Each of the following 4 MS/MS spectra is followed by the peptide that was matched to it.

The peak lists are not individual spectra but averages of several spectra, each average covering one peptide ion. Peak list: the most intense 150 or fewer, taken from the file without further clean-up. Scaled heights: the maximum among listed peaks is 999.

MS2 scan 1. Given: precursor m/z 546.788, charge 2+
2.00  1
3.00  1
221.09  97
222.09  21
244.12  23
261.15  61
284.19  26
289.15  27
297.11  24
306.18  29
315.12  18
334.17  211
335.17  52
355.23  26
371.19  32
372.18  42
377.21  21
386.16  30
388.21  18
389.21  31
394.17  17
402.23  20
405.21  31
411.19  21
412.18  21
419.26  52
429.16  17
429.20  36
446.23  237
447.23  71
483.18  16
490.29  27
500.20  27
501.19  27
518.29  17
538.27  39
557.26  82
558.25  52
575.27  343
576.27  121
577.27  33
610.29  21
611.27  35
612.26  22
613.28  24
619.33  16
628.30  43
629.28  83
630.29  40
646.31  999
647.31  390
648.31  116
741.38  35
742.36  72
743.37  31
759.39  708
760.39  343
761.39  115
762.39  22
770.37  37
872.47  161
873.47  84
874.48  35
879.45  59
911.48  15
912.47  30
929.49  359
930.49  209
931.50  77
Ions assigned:
221.09	b2
222.09	b2 isotope
244.12	y2-NH3
261.15	y2
284.19	internal GLL
297.11	internal EGQ-H2O
306.18	a3
315.12	internal EGQ
334.17	b3
335.17	b3 isotope
355.23	internal GLLA
371.19	y7-H2O(2+)
372.18	y3-NH3
386.16	internal AEGQ
389.21	y3
429.16	internal EGQN
429.20	y4-NH3
446.23	y4
447.23	y4 isotope
490.29	a5
518.29	b5
538.27	prec-NH3(2+)
557.26	y5-H2O
558.25	y5-NH3
575.27	y5
576.27	y5 isotope
577.27	y5 2nd isotope
628.30	y6-H2O
629.28	y6-NH3
630.29	y6-NH3 isotope
646.31	y6
647.31	y6 isotope
648.31	y6 2nd isotope
741.38	y7-H2O
742.36	y7-NH3
743.37	y7-NH3 isotope
759.39	y7
760.39	y7 isotope
761.39	y7 2nd isotope
762.39	y7 3rd isotope
872.47	y8
873.47	y8 isotope
874.48	y8 2nd isotope
911.48	y9-H2O
912.47	y9-NH3
929.49	y9
930.49	y9 isotope
931.50	y9 2nd isotope
Peptide call: YGLLAEGQNK
Probability: 99%
Close rivals: none close
Cleavages seen: 8 of 9

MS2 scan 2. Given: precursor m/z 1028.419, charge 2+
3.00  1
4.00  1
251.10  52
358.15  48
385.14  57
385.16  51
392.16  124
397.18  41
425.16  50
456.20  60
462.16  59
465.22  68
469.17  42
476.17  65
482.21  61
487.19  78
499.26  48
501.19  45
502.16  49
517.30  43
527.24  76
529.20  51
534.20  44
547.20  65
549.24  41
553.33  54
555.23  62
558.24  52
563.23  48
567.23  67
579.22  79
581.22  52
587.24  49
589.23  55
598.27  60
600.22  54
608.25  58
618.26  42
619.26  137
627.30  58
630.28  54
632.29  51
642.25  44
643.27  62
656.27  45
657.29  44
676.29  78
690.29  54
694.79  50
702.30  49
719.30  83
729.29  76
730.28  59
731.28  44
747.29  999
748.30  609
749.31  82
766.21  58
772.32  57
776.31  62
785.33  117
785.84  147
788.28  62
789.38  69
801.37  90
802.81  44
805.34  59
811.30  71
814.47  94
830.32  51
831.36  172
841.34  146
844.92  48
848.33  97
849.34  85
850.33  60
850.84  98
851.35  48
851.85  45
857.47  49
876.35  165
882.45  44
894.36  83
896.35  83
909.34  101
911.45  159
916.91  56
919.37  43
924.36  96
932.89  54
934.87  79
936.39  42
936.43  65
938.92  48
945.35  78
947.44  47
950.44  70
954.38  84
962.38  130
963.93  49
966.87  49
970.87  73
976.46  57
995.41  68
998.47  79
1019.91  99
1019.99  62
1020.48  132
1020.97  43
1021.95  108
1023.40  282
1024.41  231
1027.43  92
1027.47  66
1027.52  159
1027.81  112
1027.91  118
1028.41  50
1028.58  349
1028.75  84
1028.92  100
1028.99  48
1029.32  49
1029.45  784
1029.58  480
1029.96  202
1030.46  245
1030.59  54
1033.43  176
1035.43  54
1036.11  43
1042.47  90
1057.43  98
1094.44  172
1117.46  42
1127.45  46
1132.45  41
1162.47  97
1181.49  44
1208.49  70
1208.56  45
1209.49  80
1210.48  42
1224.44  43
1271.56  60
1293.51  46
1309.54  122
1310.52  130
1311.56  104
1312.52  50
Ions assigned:
392.16	internal PYM
469.17	y4-H2O
476.17	b4
487.19	y4
529.20	b5-H2O
547.20	b5
555.23	internal PYMY
600.22	b6-H2O
618.26	b6
642.25	internal PYMYS
719.30	a7
729.29	b7-H2O
730.28	b7-H2O isotope
731.28	b7-H2O 2nd isotope
747.29	b7
748.30	b7 isotope
749.31	b7 2nd isotope
830.32	y7-H2O
848.33	y7
849.34	y7 isotope
850.33	y7 2nd isotope
851.35	y7 3rd isotope
876.35	b8-H2O
894.36	b8
945.35	y8-NH3
962.38	y8
995.41	a9
1019.91	prec-NH3(2+)
1023.40	b9
1024.41	b9 isotope
1028.41	prec(2+)
1028.92	prec(2+) isotope
1033.43	y9
1094.44	b10
1162.47	y10
1208.49	b11
1209.49	b11 isotope
1210.48	b11 2nd isotope
1309.54	b12
1310.52	b12 isotope
Peptide call: VDTC(cam)AAEFEANTPYMYSS
Probability: 99%
Close rivals: none close
Cleavages seen: 10 of 17

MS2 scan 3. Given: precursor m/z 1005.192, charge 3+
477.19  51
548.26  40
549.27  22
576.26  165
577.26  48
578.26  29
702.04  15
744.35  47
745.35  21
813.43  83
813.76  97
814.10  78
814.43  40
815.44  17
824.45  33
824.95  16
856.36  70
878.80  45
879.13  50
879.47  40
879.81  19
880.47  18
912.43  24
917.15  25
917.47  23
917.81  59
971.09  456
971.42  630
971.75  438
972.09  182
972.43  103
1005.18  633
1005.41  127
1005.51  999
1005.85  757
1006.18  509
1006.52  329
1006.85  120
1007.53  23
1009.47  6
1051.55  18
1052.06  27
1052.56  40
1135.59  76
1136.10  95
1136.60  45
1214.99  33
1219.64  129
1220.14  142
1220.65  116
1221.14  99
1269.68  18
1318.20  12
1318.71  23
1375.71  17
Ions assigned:
477.19	b4
548.26	a5
549.27	a5 isotope
576.26	b5
577.26	b5 isotope
578.26	b5 2nd isotope
744.35	b7
745.35	b7 isotope
824.45	y16(2+)
824.95	y16(2+) isotope
878.80	y26(3+)
879.13	y26(3+) isotope
879.47	y26(3+) 2nd isotope
879.81	y26(3+) 3rd isotope
912.43	b9
917.15	y27(3+)
917.47	y27(3+) isotope
917.81	y27(3+) 2nd isotope
1005.18	prec(3+)
1005.51	prec(3+) isotope
1005.85	prec(3+) 2nd isotope
1006.18	prec(3+) 3rd isotope
1009.47	b10
1051.55	y20(2+)
1052.06	y20(2+) isotope
1052.56	y10
1135.59	y22(2+)
1136.10	y22(2+) isotope
1136.60	y22(2+) 2nd isotope
1219.64	y24(2+)
1220.14	y24(2+) isotope
1220.65	y24(2+) 2nd isotope
1221.14	y24(2+) 3rd isotope
Peptide call: TYDPVPAPAPEVEPPATTKPQPSLGAVQR
Probability: 90%
Close rivals: none close
Cleavages seen: 9 of 28

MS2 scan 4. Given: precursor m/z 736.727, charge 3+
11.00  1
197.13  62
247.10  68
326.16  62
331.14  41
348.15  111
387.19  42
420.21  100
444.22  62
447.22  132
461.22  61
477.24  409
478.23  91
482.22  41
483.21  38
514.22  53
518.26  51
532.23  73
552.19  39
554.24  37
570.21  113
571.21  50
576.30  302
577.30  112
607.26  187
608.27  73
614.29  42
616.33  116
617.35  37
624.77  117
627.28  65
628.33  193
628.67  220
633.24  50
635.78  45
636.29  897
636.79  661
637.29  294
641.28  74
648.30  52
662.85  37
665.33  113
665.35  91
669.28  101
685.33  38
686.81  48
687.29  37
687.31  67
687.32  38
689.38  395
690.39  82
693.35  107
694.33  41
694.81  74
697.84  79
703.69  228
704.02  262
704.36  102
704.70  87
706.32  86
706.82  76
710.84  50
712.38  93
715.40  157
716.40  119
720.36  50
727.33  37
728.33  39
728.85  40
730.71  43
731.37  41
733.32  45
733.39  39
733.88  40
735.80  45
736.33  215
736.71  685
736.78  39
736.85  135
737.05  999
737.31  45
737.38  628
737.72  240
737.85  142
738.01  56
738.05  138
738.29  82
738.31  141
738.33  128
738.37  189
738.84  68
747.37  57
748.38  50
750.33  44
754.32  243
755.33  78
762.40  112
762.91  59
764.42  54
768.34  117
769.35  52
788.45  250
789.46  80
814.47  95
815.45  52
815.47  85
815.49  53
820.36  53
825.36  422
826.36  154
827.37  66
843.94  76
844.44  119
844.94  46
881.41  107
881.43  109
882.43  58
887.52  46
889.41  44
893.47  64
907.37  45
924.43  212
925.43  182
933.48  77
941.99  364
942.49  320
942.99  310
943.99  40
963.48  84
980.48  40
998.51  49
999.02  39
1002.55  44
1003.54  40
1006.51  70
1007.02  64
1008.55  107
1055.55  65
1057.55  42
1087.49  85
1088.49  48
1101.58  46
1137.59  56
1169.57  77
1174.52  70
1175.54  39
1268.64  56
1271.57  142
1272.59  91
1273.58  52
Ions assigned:
197.13	b2
326.16	b3
616.33	y5
628.33	y17(3+)
628.67	y17(3+) isotope
685.33	b6
697.84	b13(2+)
703.69	y19(3+)
704.02	y19(3+) isotope
704.36	y19(3+) 2nd isotope
704.70	y19(3+) 3rd isotope
715.40	y6
716.40	y6 isotope
730.71	prec-H2O(3+)
736.71	prec(3+)
737.05	prec(3+) isotope
737.38	prec(3+) 2nd isotope
737.72	prec(3+) 3rd isotope
738.37	b14-H2O(2+)
747.37	b14(2+)
762.40	y14(2+)
762.91	y14(2+) isotope
814.47	y7
815.47	y7 isotope
843.94	y15(2+)
844.44	y15(2+) isotope
844.94	y15(2+) 2nd isotope
893.47	y16(2+)
933.48	y17-NH3(2+)
941.99	y17(2+)
942.49	y17(2+) isotope
942.99	y17(2+) 2nd isotope
1006.51	y18(2+)
1007.02	y18(2+) isotope
1008.55	y9
1137.59	y10
Peptide call: VPEPVYTVSVEGHVVSEKPR
Probability: 99%
Close rivals: none close
Cleavages seen: 11 of 19

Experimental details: Sample: Zea mays. Which fragmentation method? CID.